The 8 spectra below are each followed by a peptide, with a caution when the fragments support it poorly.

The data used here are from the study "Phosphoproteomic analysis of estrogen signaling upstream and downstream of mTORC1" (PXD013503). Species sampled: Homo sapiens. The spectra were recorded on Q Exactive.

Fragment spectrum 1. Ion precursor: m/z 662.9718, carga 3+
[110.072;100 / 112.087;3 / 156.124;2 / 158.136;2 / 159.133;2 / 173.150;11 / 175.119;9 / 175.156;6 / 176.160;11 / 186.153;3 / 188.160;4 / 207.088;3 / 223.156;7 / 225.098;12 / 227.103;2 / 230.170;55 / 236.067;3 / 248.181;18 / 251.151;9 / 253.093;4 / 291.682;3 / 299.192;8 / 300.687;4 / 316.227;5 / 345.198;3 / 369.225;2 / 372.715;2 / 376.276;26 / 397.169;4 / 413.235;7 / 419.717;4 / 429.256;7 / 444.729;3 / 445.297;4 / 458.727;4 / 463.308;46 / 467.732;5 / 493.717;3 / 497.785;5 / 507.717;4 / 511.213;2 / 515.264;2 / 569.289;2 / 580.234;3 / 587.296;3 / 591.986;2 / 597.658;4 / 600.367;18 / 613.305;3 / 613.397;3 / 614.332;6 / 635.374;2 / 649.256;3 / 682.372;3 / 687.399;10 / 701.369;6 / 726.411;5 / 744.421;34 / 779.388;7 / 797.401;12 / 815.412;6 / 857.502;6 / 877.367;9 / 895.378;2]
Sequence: (tmt)-S(ph)NS(ph)SIDHLGSHSK(tmt)
Estimated probability: 80%
Alternative assignments: (tmt)-S(ph)NSS(ph)IDHLGSHSK(tmt) (20%)
The site of the modification is ambiguous.
Measured neutral mass: 1985.894 Da
Marked peaks (best match):
[110.072;100 "immonium H" / 112.087;3 "unknown" / 156.124;2 "unknown" / 158.136;2 "unknown" / 159.133;2 "unknown" / 173.150;11 "unknown" / 175.119;9 "unknown" / 175.156;6 "unknown" / 176.160;11 "unknown" / 186.153;3 "unknown" / 188.160;4 "unknown" / 207.088;3 "internal SH-H2O" / 223.156;7 "internal HL-CO" / 225.098;12 "internal SH" / 227.103;2 "unknown" / 230.170;55 "whole tag" / 236.067;3 "unknown" / 248.181;18 "unknown" / 251.151;9 "internal HL" / 253.093;4 "internal DH" / 291.682;3 "y3-H2O²⁺" / 299.192;8 "unknown" / 300.687;4 "y3²⁺" / 316.227;5 "unknown" / 345.198;3 "unknown" / 369.225;2 "unknown" / 372.715;2 "y5²⁺" / 376.276;26 "y1" / 397.169;4 "b1" / 413.235;7 "b2-H3PO4" / 419.717;4 "unknown" / 429.256;7 "y6²⁺" / 444.729;3 "unknown" / 445.297;4 "y2-H2O" / 458.727;4 "unknown" / 463.308;46 "y2" / 467.732;5 "unknown" / 493.717;3 "unknown" / 497.785;5 "y7²⁺" / 507.717;4 "unknown" / 511.213;2 "b2" / 515.264;2 "unknown" / 569.289;2 "unknown" / 580.234;3 "b3-H3PO4" / 587.296;3 "unknown" / 591.986;2 "unknown" / 597.658;4 "unknown" / 600.367;18 "y3" / 613.305;3 "unknown" / 613.397;3 "unknown" / 614.332;6 "unknown" / 635.374;2 "unknown" / 649.256;3 "unknown" / 682.372;3 "unknown" / 687.399;10 "y4" / 701.369;6 "unknown" / 726.411;5 "y5-H2O" / 744.421;34 "y5" / 779.388;7 "unknown" / 797.401;12 "unknown" / 815.412;6 "unknown" / 857.502;6 "y6" / 877.367;9 "unknown" / 895.378;2 "b6-H3PO4"]

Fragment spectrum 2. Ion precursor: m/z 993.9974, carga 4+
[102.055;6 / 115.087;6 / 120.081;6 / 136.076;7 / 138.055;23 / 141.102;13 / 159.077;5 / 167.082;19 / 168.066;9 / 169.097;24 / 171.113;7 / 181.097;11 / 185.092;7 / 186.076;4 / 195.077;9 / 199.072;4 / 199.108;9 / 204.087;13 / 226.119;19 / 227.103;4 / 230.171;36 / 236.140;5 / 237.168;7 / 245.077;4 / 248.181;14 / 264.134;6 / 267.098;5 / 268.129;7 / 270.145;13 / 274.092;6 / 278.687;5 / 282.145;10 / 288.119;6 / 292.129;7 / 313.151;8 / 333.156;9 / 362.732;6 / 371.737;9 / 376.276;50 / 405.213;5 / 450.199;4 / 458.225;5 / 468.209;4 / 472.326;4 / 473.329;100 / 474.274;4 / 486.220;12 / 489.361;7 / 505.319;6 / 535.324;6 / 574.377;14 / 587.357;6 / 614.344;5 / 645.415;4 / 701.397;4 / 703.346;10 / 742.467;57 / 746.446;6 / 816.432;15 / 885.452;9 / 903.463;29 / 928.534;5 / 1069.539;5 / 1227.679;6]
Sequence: no confident match
Measured neutral mass: 3971.960 Da

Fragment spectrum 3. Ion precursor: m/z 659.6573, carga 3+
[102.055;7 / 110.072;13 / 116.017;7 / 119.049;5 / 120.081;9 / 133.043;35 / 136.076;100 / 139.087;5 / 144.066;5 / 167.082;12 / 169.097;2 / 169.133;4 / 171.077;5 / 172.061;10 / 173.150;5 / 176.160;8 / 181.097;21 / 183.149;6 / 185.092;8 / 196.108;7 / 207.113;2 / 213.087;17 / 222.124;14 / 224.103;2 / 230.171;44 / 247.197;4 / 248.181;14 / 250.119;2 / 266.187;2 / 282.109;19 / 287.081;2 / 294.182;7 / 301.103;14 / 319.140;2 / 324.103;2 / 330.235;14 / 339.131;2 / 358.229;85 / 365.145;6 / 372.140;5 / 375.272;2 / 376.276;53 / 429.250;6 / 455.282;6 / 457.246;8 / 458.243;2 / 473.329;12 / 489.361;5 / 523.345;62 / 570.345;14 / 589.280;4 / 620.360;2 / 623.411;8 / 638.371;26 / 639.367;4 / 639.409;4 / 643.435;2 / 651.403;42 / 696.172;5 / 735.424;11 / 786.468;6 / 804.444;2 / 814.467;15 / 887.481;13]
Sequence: (tmt)-QPPVYC(cam)TS(ph)PDFK(tmt)
Estimated probability: 85%
Alternative assignments: (tmt)-QPPVYC(cam)T(ph)SPDFK(tmt) (10%)
The site of the modification is ambiguous.
Elemental formula: C81[13C]8H136N17[15N]2O27PS | Theoretical neutral mass: 1975.9520 Da | Explained intensity: 67% | Measured neutral mass: 1975.950 Da | Order taken from the database: P3-V4, C6-S8
Marked peaks (best match):
[102.055;7 "unknown" / 110.072;13 "unknown" / 116.017;7 "unknown" / 119.049;5 "unknown" / 120.081;9 "immonium F" / 133.043;35 "immonium C(cam)" / 136.076;100 "immonium Y" / 139.087;5 "unknown" / 144.066;5 "unknown" / 167.082;12 "unknown" / 169.097;2 "unknown" / 169.133;4 "unknown" / 171.077;5 "unknown" / 172.061;10 "unknown" / 173.150;5 "unknown" / 176.160;8 "unknown" / 181.097;21 "unknown" / 183.149;6 "unknown" / 185.092;8 "internal PD-CO" / 196.108;7 "unknown" / 207.113;2 "unknown" / 213.087;17 "internal PD" / 222.124;14 "unknown" / 224.103;2 "unknown" / 230.171;44 "whole tag" / 247.197;4 "unknown" / 248.181;14 "unknown" / 250.119;2 "unknown" / 266.187;2 "unknown" / 282.109;19 "unknown" / 287.081;2 "unknown" / 294.182;7 "internal PPV" / 301.103;14 "unknown" / 319.140;2 "unknown" / 324.103;2 "internal YC(cam)" / 330.235;14 "a1" / 339.131;2 "unknown" / 358.229;85 "b1" / 365.145;6 "unknown" / 372.140;5 "unknown" / 375.272;2 "unknown" / 376.276;53 "y1" / 429.250;6 "unknown" / 455.282;6 "b2" / 457.246;8 "internal PPVY" / 458.243;2 "internal PPVY iso1" / 473.329;12 "unknown" / 489.361;5 "unknown" / 523.345;62 "y2" / 570.345;14 "unknown" / 589.280;4 "unknown" / 620.360;2 "y3-H2O" / 623.411;8 "a4" / 638.371;26 "y3" / 639.367;4 "y3 iso1" / 639.409;4 "unknown" / 643.435;2 "unknown" / 651.403;42 "b4" / 696.172;5 "unknown" / 735.424;11 "y4" / 786.468;6 "a5" / 804.444;2 "y5-H3PO4" / 814.467;15 "b5" / 887.481;13 "unknown"]

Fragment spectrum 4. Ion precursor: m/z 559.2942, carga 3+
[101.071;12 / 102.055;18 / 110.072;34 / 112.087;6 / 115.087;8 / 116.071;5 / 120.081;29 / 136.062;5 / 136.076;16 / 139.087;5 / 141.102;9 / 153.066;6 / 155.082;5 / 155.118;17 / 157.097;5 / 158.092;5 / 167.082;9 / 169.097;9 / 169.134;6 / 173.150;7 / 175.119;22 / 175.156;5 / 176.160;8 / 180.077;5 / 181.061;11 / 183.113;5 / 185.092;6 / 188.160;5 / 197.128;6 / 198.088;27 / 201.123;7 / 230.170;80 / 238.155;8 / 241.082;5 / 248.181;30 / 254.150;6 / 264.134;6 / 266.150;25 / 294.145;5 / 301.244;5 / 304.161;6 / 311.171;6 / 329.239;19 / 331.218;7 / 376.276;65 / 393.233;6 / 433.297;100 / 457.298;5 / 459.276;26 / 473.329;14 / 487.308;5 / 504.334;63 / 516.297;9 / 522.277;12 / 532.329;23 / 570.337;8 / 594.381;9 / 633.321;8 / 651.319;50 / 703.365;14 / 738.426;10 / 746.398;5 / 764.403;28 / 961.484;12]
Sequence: (tmt)-YEELQS(ph)LAGK(tmt)
Estimated probability: 99%
Elemental formula: C66[13C]8H121N14[15N]2O25P | Theoretical neutral mass: 1674.8635 Da | Explained intensity: 47% | Measured neutral mass: 1674.861 Da | Order taken from the database: Q5-L7
Marked peaks:
[101.071;12 "immonium Q" / 102.055;18 "immonium E" / 110.072;34 "unknown" / 112.087;6 "unknown" / 115.087;8 "unknown" / 116.071;5 "unknown" / 120.081;29 "unknown" / 136.062;5 "unknown" / 136.076;16 "immonium Y" / 139.087;5 "unknown" / 141.102;9 "unknown" / 153.066;6 "unknown" / 155.082;5 "unknown" / 155.118;17 "unknown" / 157.097;5 "unknown" / 158.092;5 "unknown" / 167.082;9 "unknown" / 169.097;9 "unknown" / 169.134;6 "unknown" / 173.150;7 "unknown" / 175.119;22 "unknown" / 175.156;5 "unknown" / 176.160;8 "unknown" / 180.077;5 "unknown" / 181.061;11 "unknown" / 183.113;5 "unknown" / 185.092;6 "unknown" / 188.160;5 "unknown" / 197.128;6 "unknown" / 198.088;27 "unknown" / 201.123;7 "unknown" / 230.170;80 "whole tag" / 238.155;8 "unknown" / 241.082;5 "unknown" / 248.181;30 "unknown" / 254.150;6 "unknown" / 264.134;6 "unknown" / 266.150;25 "unknown" / 294.145;5 "unknown" / 301.244;5 "unknown" / 304.161;6 "unknown" / 311.171;6 "unknown" / 329.239;19 "unknown" / 331.218;7 "unknown" / 376.276;65 "y1" / 393.233;6 "b1" / 433.297;100 "y2" / 457.298;5 "unknown" / 459.276;26 "unknown" / 473.329;14 "unknown" / 487.308;5 "y3-NH3" / 504.334;63 "y3" / 516.297;9 "unknown" / 522.277;12 "b2" / 532.329;23 "unknown" / 570.337;8 "unknown" / 594.381;9 "unknown" / 633.321;8 "unknown" / 651.319;50 "b3" / 703.365;14 "unknown" / 738.426;10 "unknown" / 746.398;5 "b4-H2O" / 764.403;28 "b4" / 961.484;12 "b6-H3PO4"]

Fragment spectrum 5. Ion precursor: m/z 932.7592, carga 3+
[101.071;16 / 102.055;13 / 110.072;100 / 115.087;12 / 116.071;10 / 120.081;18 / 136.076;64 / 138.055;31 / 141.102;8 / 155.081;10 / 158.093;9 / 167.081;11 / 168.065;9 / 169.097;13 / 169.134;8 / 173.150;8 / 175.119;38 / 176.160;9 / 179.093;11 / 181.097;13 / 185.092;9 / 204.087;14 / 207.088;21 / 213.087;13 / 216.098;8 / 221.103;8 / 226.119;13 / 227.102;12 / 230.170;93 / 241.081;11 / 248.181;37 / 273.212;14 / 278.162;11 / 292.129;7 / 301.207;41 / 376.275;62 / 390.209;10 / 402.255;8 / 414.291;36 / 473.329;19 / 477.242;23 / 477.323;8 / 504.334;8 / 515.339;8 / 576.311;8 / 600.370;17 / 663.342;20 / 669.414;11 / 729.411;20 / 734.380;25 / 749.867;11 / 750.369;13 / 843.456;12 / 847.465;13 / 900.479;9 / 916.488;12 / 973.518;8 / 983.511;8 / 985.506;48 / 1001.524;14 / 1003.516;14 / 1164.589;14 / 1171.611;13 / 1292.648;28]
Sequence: (tmt)-ALWENGTYQHS(ph)VSS(ph)LASVSSQR
Estimated probability: 85%
Alternative assignments: (tmt)-ALWENGTYQHS(ph)VS(ph)SLASVSSQR (10%)
The site of the modification is ambiguous.
Elemental formula: C111[13C]4H181N32[15N]O44P2 | Theoretical neutral mass: 2795.2520 Da | Explained intensity: 59% | Measured neutral mass: 2795.256 Da | Order taken from the database: H10-S14, S20-Q21
Marked peaks (best match):
[101.071;16 "immonium Q" / 102.055;13 "immonium E" / 110.072;100 "immonium H" / 115.087;12 "unknown" / 116.071;10 "unknown" / 120.081;18 "unknown" / 136.076;64 "immonium Y" / 138.055;31 "unknown" / 141.102;8 "unknown" / 155.081;10 "unknown" / 158.093;9 "y1-NH3" / 167.081;11 "unknown" / 168.065;9 "unknown" / 169.097;13 "unknown" / 169.134;8 "unknown" / 173.150;8 "unknown" / 175.119;38 "y1" / 176.160;9 "unknown" / 179.093;11 "unknown" / 181.097;13 "unknown" / 185.092;9 "unknown" / 204.087;14 "unknown" / 207.088;21 "unknown" / 213.087;13 "unknown" / 216.098;8 "internal SQ" / 221.103;8 "unknown" / 226.119;13 "unknown" / 227.102;12 "unknown" / 230.170;93 "whole tag" / 241.081;11 "unknown" / 248.181;37 "unknown" / 273.212;14 "a1" / 278.162;11 "unknown" / 292.129;7 "internal YQ" / 301.207;41 "b1" / 376.275;62 "unknown" / 390.209;10 "y3" / 402.255;8 "unknown" / 414.291;36 "b2" / 473.329;19 "unknown" / 477.242;23 "y4" / 477.323;8 "unknown" / 504.334;8 "unknown" / 515.339;8 "unknown" / 576.311;8 "y5" / 600.370;17 "b3" / 663.342;20 "y6" / 669.414;11 "unknown" / 729.411;20 "b4" / 734.380;25 "y7" / 749.867;11 "b11-H3PO4²⁺" / 750.369;13 "b11-H3PO4²⁺ iso1" / 843.456;12 "b5" / 847.465;13 "y8" / 900.479;9 "b6" / 916.488;12 "y9-H3PO4" / 973.518;8 "a7" / 983.511;8 "b7-H2O" / 985.506;48 "unknown" / 1001.524;14 "b7" / 1003.516;14 "y10-H3PO4" / 1164.589;14 "b8" / 1171.611;13 "unknown" / 1292.648;28 "b9"]

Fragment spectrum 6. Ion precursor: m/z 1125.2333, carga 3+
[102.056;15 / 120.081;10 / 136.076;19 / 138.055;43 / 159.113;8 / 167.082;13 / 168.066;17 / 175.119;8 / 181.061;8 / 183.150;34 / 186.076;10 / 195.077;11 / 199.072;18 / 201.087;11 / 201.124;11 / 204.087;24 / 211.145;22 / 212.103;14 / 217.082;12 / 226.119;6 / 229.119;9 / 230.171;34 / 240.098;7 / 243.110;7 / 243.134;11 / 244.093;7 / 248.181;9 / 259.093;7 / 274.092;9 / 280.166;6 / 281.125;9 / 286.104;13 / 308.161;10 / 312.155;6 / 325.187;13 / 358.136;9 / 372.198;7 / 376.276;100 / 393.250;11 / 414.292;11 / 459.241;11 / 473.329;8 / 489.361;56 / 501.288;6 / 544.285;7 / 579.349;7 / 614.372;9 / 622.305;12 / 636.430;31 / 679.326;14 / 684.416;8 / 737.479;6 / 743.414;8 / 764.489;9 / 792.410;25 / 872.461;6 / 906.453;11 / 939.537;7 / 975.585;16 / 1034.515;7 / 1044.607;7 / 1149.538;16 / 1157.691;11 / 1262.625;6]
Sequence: unknown
Measured neutral mass: 3372.678 Da

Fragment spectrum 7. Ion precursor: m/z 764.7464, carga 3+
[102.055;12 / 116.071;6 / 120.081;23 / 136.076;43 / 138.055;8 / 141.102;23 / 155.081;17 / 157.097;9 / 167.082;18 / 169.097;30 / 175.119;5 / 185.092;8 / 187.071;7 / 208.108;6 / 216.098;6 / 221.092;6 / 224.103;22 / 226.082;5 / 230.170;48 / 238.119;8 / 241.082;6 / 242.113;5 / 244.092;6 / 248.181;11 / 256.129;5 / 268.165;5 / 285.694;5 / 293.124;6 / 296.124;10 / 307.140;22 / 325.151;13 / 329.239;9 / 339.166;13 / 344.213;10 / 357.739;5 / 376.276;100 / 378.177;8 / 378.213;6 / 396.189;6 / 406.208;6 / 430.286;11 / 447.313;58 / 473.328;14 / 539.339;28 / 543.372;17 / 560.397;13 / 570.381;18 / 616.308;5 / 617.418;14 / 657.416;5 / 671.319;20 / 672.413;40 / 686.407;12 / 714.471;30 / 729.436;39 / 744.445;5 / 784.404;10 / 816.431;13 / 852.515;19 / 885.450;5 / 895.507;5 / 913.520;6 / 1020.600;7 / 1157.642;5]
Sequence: (tmt)-VTLEGPSATAPASS(ph)PGLAK(tmt)
Estimated probability: 65%
Alternative assignments: (tmt)-VTLEGPSATAPAS(ph)SPGLAK(tmt) (20%); (tmt)-VTLEGPSAT(ph)APASSPGLAK(tmt) (15%)
The site of the modification is ambiguous.
Measured neutral mass: 2291.217 Da
Marked peaks (best match):
[102.055;12 "immonium E" / 116.071;6 "unknown" / 120.081;23 "unknown" / 136.076;43 "unknown" / 138.055;8 "unknown" / 141.102;23 "unknown" / 155.081;17 "unknown" / 157.097;9 "unknown" / 167.082;18 "unknown" / 169.097;30 "unknown" / 175.119;5 "unknown" / 185.092;8 "unknown" / 187.071;7 "unknown" / 208.108;6 "unknown" / 216.098;6 "unknown" / 221.092;6 "unknown" / 224.103;22 "internal GPS-H2O" / 226.082;5 "unknown" / 230.170;48 "whole tag" / 238.119;8 "internal PSA-H2O" / 241.082;6 "unknown" / 242.113;5 "internal GPS" / 244.092;6 "unknown" / 248.181;11 "unknown" / 256.129;5 "internal PSA" / 268.165;5 "internal PGL" / 285.694;5 "unknown" / 293.124;6 "unknown" / 296.124;10 "unknown" / 307.140;22 "unknown" / 325.151;13 "unknown" / 329.239;9 "b1" / 339.166;13 "unknown" / 344.213;10 "unknown" / 357.739;5 "y5²⁺" / 376.276;100 "y1" / 378.177;8 "unknown" / 378.213;6 "unknown" / 396.189;6 "unknown" / 406.208;6 "unknown" / 430.286;11 "b2" / 447.313;58 "y2" / 473.328;14 "unknown" / 539.339;28 "unknown" / 543.372;17 "b3" / 560.397;13 "y3" / 570.381;18 "unknown" / 616.308;5 "unknown" / 617.418;14 "y4" / 657.416;5 "unknown" / 671.319;20 "unknown" / 672.413;40 "b4" / 686.407;12 "unknown" / 714.471;30 "y5" / 729.436;39 "b5" / 744.445;5 "unknown" / 784.404;10 "unknown" / 816.431;13 "unknown" / 852.515;19 "unknown" / 885.450;5 "unknown" / 895.507;5 "b7-H2O" / 913.520;6 "b7" / 1020.600;7 "unknown" / 1157.642;5 "unknown"]

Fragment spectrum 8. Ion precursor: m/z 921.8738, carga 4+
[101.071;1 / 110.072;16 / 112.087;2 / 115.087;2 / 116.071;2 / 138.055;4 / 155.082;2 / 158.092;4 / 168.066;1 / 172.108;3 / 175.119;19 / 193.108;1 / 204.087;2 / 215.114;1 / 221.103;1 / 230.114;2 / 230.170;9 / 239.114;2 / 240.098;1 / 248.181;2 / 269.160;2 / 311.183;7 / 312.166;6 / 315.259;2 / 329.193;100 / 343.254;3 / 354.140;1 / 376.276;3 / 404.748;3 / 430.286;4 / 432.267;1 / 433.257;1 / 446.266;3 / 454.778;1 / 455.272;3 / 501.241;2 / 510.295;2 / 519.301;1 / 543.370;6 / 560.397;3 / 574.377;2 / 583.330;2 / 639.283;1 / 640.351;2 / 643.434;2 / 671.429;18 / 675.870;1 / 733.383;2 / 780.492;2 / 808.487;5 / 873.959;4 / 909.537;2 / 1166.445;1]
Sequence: no peptide assigned
Measured neutral mass: 3683.466 Da